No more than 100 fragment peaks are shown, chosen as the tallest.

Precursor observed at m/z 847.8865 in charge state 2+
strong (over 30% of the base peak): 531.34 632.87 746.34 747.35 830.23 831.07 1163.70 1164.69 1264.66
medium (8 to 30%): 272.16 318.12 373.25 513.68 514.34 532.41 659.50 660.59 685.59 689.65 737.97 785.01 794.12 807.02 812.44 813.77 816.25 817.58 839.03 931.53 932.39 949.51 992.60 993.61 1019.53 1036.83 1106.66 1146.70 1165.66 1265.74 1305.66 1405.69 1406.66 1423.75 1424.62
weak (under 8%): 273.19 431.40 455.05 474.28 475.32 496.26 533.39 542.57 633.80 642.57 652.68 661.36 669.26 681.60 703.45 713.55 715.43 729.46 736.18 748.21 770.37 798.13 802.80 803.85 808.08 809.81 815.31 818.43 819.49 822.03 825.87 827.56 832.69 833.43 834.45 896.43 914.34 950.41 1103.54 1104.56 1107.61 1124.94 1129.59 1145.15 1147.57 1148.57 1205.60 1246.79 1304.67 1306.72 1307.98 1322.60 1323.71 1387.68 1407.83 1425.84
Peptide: SDDLTGNM[Oxidation]VSQGTTPR, confident, 99%
Molecular formula: C66H111N21O29S
Theoretical neutral mass: 1693.7577 Da
Precursor mass error: +0.4 ppm
Intensity explained: 56%
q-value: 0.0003
Protein match: Coenzyme F420-0:L-glutamate ligase (BN1095_310042, A0A031WE94)
Location: 349-364
Organism: Clostridioides difficile
Order taken from the database: S1-D3, M8-V9, P15-R16
Assigned peaks: 272.16 y2 +PR | 373.25 y3 +T | 474.28 y4 +T | 531.34 y5 +G | 659.50 y6 +Q | 746.34 y7 +S | 992.60 y9 +M[Oxidation]V | 1106.66 y10 +N | 1163.70 y11 +G | 1264.66 y12 +T | 632.87 y12^2 | 689.65 y13^2 +L | 318.12 b3 +SDD | 431.40 b4 +L | 703.45 b7 +TGN | 949.51 b9 +M[Oxidation]V | 1322.60 b13 | 1423.75 b14 +T | 729.46 y7-NH3 | 827.56 y8-H2O | 1246.79 y12-H2O | 833.43 b8-NH3 | 931.53 b9-H2O | 932.39 b9-NH3 | 1019.53 b10-NH3 | 1304.67 b13-H2O | 1305.66 b13-NH3 | 1405.69 b14-H2O | 514.34 b5-H2O or y5-NH3 | 1146.70 b11-H2O or y11-NH3 | 839.03 p-H2O^2 | 660.59 y6 M+1 | 747.35 y7 M+1 | 950.41 b9 M+1 | 993.61 y9 M+1 | 1107.61 y10 M+1 | 1164.69 y11 M+1 | 1265.74 y12 M+1 | 1306.72 b13-NH3 M+1 | 1323.71 b13 M+1 | 1424.62 b14 M+1

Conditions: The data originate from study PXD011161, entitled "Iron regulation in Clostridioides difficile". Taxonomy: Clostridioides difficile 050-P50-2011. Experimental condition: material: cells (cytoplasmic proteome); genotype: wild type; treatment: high iron; dose: 15 µM iron; time: exponential growth phase; medium: Clostridium difficile minimal medium (CDMM). The protease used was trypsin. MS/MS on LTQ Orbitrap Elite, fragmentation by CID. Low-resolution MS/MS; allow 0.5 m/z on fragment masses.